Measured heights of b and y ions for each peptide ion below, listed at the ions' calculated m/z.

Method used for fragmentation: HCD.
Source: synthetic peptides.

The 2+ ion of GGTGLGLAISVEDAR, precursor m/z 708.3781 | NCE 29
(175.119 6) y1
(216.098 4) b3
(246.156 32) y2
(273.119 16) b4
(361.183 8) y3
(386.203 17) b5
(443.225 7) b6
(490.226 12) y4
(556.309 7) b7
(589.294 14) y5
(600.833 1) y12(2+)
(627.346 10) b8
(651.357 2) y13(2+)
(676.326 73) y6
(740.430 4) b9
(789.410 66) y7
(860.447 95) y8
(973.531 27) y9
(1030.553 100) y10
(1143.637 8) y11
(1200.658 4) y12

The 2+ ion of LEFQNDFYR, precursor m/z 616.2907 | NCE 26
(175.119 9) y1
(243.134 69) b2
(338.182 10) y2
(390.202 7) b3
(421.693 4) y6(2+)
(485.251 15) y3
(495.227 39) y7(2+)
(518.261 2) b4
(559.749 2) y8(2+)
(600.278 15) y4
(714.321 60) y5
(842.379 40) y6
(989.448 100) y7
(1118.490 15) y8

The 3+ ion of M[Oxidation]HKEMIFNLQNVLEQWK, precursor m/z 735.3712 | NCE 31
(147.113 24) y1
(285.102 18) b2
(333.192 35) y2
(393.685 5) b6(2+)
(461.251 22) y3
(524.241 46) b8(2+)
(542.239 5) b4
(580.783 25) b9(2+)
(590.293 46) y4
(644.812 20) b10(2+)
(673.280 14) b5
(701.834 16) b11(2+)
(703.377 96) y5
(751.368 13) b12(2+)
(786.364 27) b6
(802.446 66) y6
(916.489 100) y7
(933.432 20) b7
(1029.500 12) b16(2+)
(1044.547 57) y8
(1047.475 22) b8
(1157.631 20) y9
(1160.559 14) b9
(1271.674 5) y10

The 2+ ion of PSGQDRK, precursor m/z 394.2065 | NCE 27
(147.113 8) y1
(185.092 15) b2
(302.164 3) y5(2+)
(303.214 10) y2
(345.680 14) y6(2+)
(418.241 3) y3
(485.199 5) b5
(546.299 4) y4
(603.321 45) y5
(690.353 100) y6

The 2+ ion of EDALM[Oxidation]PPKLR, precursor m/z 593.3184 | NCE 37
(175.119 10) y1
(245.077 16) b2
(288.203 2) y2
(305.705 9) y5(2+)
(316.114 23) b3
(379.223 4) y6(2+)
(416.298 2) y3
(429.198 6) b4
(513.351 11) y4
(610.404 100) y5
(757.439 13) y6
(870.523 3) y7
(941.560 2) y8

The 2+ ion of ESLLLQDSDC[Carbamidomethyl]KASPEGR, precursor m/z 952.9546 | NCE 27
(175.119 7) y1
(217.082 16) b2
(232.140 49) y2
(330.166 77) b3
(361.183 4) y3
(443.250 63) b4
(458.236 100) y4
(545.268 75) y5
(553.748 4) y10(2+)
(556.334 25) b5
(611.262 4) y11(2+)
(616.305 51) y6
(675.291 30) y12(2+)
(684.393 9) b6
(731.833 74) y13(2+)
(744.400 12) y7
(788.375 68) y14(2+)
(799.420 16) b7
(844.917 44) y15(2+)
(886.452 5) b8
(888.433 23) y16(2+)
(904.431 65) y8
(1001.479 19) b9
(1019.457 26) y9
(1106.490 63) y10
(1161.509 5) b10
(1221.516 82) y11
(1289.604 7) b11
(1349.575 95) y12
(1360.641 26) b12
(1447.673 35) b13
(1462.659 72) y13
(1575.743 11) y14
(1673.769 11) b15

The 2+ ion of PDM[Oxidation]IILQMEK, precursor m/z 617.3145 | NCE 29
(147.113 31) y1
(213.087 54) b2
(276.155 21) y2
(360.122 93) b3
(407.196 36) y3
(473.206 60) b4
(511.275 7) y8(2+)
(535.254 31) y4
(586.291 37) b5
(648.339 78) y5
(699.375 15) b6
(761.423 100) y6
(827.433 16) b7
(874.507 55) y7
(1021.542 44) y8
(1087.516 4) b9
(1136.569 56) y9

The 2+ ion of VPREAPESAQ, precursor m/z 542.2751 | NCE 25
(147.076 83) y1
(218.114 23) y2
(305.146 9) y3
(353.230 3) b3
(390.206 3) b7(2+)
(433.722 8) b8(2+)
(469.241 13) b9(2+)
(492.741 8) y9(2+)
(531.241 15) y5
(553.309 23) b5
(779.405 27) b7
(866.437 32) b8
(937.474 100) b9

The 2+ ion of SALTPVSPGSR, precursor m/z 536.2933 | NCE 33
(159.076 11) b2
(175.119 2) y1
(272.160 16) b3
(350.193 20) y7(2+)
(373.208 11) b4
(400.717 6) y8(2+)
(416.225 9) y4
(503.257 16) y5
(602.326 8) y6
(699.378 100) y7
(800.426 16) y8
(913.510 4) y9

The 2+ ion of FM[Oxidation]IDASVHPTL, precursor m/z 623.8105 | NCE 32
(132.102 4) y1
(233.150 5) y2
(295.111 100) b2
(330.202 58) y3
(408.195 6) b3
(459.213 8) b8(2+)
(467.261 29) y4
(523.222 3) b4
(550.276 4) y10(2+)
(566.330 4) y5
(653.362 15) y6
(724.399 28) y7
(839.426 63) y8
(917.419 9) b8
(952.510 96) y9
(1099.545 7) y10

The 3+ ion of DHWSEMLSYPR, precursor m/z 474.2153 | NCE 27
(175.119 6) y1
(253.093 11) b2
(261.637 1) y4(2+)
(272.172 20) y2
(318.179 4) y5(2+)
(435.235 19) y3
(439.172 9) b3
(493.705 1) b8(2+)
(522.267 100) y4
(526.204 6) b4
(635.351 31) y5
(655.247 38) b5
(766.392 5) y6
(786.288 37) b6
(899.372 4) b7

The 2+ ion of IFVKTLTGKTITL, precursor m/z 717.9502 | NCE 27
(132.102 5) y1
(233.150 37) y2
(261.160 100) b2
(346.234 5) y3
(360.228 24) b3
(447.281 4) y4
(488.323 11) b4
(494.813 3) b9(2+)
(538.340 36) y10(2+)
(545.337 31) b10(2+)
(575.376 4) y5
(587.874 75) y11(2+)
(589.371 16) b5
(601.879 39) b11(2+)
(632.398 24) y6
(652.403 43) b12(2+)
(661.408 31) y12(2+)
(702.455 20) b6
(733.445 29) y7
(803.503 20) b7
(846.529 21) y8
(860.524 6) b8
(947.577 48) y9
(988.619 15) b9
(1075.672 32) y10
(1089.667 15) b10
(1174.741 17) y11
(1202.751 19) b11